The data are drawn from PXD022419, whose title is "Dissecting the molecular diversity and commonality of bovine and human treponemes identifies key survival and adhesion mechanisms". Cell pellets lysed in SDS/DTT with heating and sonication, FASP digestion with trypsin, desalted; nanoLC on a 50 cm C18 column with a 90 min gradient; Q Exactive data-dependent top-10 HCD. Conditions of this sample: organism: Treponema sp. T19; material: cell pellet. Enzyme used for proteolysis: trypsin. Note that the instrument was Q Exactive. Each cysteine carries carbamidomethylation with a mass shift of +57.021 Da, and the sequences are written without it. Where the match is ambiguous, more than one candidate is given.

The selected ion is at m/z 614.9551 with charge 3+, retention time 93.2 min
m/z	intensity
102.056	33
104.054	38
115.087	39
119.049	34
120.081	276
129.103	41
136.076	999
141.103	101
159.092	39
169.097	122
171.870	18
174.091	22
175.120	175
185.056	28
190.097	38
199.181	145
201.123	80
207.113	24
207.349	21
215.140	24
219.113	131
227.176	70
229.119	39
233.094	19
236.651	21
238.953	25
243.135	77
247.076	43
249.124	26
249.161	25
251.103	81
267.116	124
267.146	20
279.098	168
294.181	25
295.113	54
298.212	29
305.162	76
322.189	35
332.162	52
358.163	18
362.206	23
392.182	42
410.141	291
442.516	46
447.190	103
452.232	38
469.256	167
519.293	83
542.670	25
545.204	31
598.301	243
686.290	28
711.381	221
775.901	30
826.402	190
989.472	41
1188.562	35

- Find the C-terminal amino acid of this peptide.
  Residue: arginine (R).

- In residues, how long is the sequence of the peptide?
  Its length is 14 residues.

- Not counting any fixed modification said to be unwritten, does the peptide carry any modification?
  No modification to report.

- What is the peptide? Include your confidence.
  YMDYLPAYDLEFFR
Estimated confidence: very high

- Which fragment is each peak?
  102.056 (immonium E), 104.054 (immonium M), 120.081 (immonium F), 136.076 (immonium Y), 141.103 (PA-CO internal), 169.097 (PA internal), 175.120 (y1), 201.123 (DL-CO internal), 215.140 (LE-CO internal), 229.119 (DL internal), 243.135 (LE internal), 247.076 (MD internal), 251.103 (DY-CO internal), 267.116 (a2), 279.098 (DY internal), 295.113 (b2), 305.162 (y2-NH3), 322.189 (y2), 332.162 (PAY internal), 358.163 (DLE internal), 392.182 (DYL internal), 410.141 (b3), 447.190 (PAYD internal), 452.232 (y3-NH3), 469.256 (y3), 598.301 (y4), 686.290 (b5), 711.381 (y5), 826.402 (y6), 989.472 (y7)

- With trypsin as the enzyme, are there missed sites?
  The peptide contains none.